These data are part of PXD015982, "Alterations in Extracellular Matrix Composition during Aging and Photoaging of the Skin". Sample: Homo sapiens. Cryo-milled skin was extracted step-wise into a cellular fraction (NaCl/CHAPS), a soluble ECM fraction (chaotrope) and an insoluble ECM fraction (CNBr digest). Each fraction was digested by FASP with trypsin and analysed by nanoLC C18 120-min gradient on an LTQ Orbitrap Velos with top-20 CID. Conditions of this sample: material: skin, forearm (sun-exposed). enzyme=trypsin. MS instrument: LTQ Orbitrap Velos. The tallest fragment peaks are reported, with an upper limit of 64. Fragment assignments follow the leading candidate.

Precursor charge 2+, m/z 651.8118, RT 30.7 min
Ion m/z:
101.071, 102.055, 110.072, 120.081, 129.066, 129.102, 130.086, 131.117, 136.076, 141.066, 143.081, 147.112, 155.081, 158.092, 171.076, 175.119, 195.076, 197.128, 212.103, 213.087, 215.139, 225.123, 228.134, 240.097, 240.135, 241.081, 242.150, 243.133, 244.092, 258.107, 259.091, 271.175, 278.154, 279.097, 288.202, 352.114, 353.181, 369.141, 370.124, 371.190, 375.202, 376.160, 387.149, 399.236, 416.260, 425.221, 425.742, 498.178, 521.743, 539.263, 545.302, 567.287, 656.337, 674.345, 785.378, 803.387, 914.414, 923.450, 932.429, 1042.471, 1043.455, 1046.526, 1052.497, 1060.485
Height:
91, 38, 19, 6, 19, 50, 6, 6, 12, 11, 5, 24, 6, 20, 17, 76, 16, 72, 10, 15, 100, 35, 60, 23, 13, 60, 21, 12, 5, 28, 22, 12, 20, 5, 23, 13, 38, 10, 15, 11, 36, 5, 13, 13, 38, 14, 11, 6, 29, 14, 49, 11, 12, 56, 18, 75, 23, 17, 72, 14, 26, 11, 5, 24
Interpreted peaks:
175.119,y1
288.202,y2
416.260,y3
545.302,y4
674.345,y5
803.387,y6
932.429,y7
1060.485,y8
243.133,b2
371.190,b3
158.092,y1-NH3
271.175,y2-NH3
399.236,y3-NH3
656.337,y5-H2O
785.378,y6-H2O
914.414,y7-H2O
1042.471,y8-H2O
1043.455,y8-NH3
521.743,y8-H2O^2
225.123,b2-H2O
353.181,b3-H2O
102.055,a1
215.139,a2
240.097,int(QE-H2O)
241.081,int(EE-H2O)
242.150,int(LQ)
258.107,int(QE)
259.091,int(EE)
369.141,int(QEE-H2O)
387.149,int(QEE)
101.071,imm(Q)
Best hit: ELQEEEEQLR [firm, 99%]
Modifications: none | Elemental formula: C53H87N15O23 | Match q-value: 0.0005 | Source protein: Trichohyalin (TCHH, Q07283) | Precursor neutral mass: 1301.609 Da | Residues the ladder does not order: E1-L2